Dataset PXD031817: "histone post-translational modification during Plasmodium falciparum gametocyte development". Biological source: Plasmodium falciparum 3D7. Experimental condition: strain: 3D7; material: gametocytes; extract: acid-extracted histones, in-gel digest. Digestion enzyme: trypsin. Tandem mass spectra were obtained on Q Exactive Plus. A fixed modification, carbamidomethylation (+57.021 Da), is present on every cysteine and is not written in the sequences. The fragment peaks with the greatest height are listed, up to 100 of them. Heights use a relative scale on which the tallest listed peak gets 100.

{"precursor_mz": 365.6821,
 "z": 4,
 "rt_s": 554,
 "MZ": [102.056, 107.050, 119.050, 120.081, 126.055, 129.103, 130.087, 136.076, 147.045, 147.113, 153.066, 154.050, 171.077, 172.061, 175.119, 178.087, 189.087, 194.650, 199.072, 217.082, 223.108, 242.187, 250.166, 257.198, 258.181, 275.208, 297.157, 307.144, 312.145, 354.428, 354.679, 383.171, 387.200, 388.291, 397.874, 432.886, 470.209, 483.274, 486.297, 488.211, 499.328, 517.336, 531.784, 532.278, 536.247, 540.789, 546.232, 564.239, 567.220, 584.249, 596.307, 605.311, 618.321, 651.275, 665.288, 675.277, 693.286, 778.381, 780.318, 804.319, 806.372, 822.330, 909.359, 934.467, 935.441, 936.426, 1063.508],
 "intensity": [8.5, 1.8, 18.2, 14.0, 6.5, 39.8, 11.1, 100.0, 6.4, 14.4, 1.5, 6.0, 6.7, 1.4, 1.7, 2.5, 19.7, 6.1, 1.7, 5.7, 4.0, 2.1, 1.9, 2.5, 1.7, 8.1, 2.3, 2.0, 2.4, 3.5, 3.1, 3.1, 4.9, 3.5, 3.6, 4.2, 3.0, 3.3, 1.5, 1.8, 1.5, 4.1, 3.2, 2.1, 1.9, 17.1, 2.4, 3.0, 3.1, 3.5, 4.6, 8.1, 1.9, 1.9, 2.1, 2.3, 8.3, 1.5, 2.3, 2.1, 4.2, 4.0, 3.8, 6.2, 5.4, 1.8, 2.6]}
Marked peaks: 147.113 [y1+], 275.208 [y2+], 388.291 [y3+], 194.650 [y3++], 517.336 [y4+], 483.274 [y7++], 540.789 [y8++], 605.311 [y9++], 432.886 [y10+++], 651.275 [b5+], 129.103 [y1-H2O+], 130.087 [y1-NH3+], 257.198 [y2-H2O+], 258.181 [y2-NH3+], 499.328 [y4-H2O+], 250.166 [y4-H2O++], 531.784 [y8-H2O++], 532.278 [y8-NH3++], 596.307 [y9-H2O++], 584.249 [b9-H2O++], 223.108 [a2+], 189.087 [internal SE-CO], 199.072 [internal SE-H2O], 217.082 [internal SE], 242.187 [internal IK], 488.211 [internal SEDR], 564.239 [internal EDRY], 102.056 [immonium E], 136.076 [immonium Y]
First choice: YSEDRYEEIKK, probability 0.99
Modifications: none
Bonds covered: 9 of 10
Protein: Elongation factor 1-alpha (PF3D7_1357000, Q8I0P6)
Location: 160-170
Taxon: Plasmodium falciparum
Precursor neutral mass: 1458.699 Da